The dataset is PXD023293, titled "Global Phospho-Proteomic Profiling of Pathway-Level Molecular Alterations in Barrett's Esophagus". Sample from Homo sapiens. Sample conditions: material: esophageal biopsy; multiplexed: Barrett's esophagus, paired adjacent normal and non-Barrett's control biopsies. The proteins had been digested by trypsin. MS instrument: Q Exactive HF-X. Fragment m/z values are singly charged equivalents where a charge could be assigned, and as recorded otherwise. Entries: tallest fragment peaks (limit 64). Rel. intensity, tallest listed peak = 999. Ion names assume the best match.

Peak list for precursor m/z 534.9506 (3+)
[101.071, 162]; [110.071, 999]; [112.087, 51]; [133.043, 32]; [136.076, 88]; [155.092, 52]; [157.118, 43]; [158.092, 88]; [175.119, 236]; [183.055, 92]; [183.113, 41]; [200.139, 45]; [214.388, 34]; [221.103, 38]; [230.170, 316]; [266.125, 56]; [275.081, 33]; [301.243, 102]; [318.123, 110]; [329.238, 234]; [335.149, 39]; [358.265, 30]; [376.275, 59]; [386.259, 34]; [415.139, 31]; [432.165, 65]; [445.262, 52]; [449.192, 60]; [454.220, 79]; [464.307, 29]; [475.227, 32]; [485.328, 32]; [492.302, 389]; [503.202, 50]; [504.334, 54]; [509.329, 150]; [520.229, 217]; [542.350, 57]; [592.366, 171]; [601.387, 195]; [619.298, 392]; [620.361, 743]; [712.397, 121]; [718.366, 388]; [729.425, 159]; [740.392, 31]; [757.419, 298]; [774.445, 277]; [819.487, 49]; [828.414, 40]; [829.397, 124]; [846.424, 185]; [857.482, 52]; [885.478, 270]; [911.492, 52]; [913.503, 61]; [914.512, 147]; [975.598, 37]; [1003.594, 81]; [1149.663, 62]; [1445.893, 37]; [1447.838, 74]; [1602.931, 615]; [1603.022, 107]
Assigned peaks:
175.119	y1
335.149	y2
449.192	y3
520.229	y4
619.298	y5
718.366	y6
846.424	y7
329.238	b1
492.302	b2
620.361	b3
757.419	b4
885.478	b5
158.092	y1-NH3
318.123	y2-NH3
432.165	y3-NH3
503.202	y4-NH3
829.397	y7-NH3
740.392	b4-NH3
301.243	a1
464.307	a2
592.366	a3
729.425	a4
857.482	a5
266.125	internal QH
275.081	internal NC[Carbamidomethyl]
101.071	Q immonium
110.071	H immonium
112.087	R-NH3 immonium
133.043	C(cam) immonium
136.076	Y immonium
230.170	cleaved tag
Best match: [TMT6plex]-VYQHQVVANC[Carbamidomethyl]R - very high, 99%
Precursor mass error: +0.0 ppm | Bond coverage: 10 of 10 | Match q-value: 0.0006 | From protein: Serine hydroxymethyltransferase, cytosolic (SHMT1, P34896) | Residues the ladder does not order: none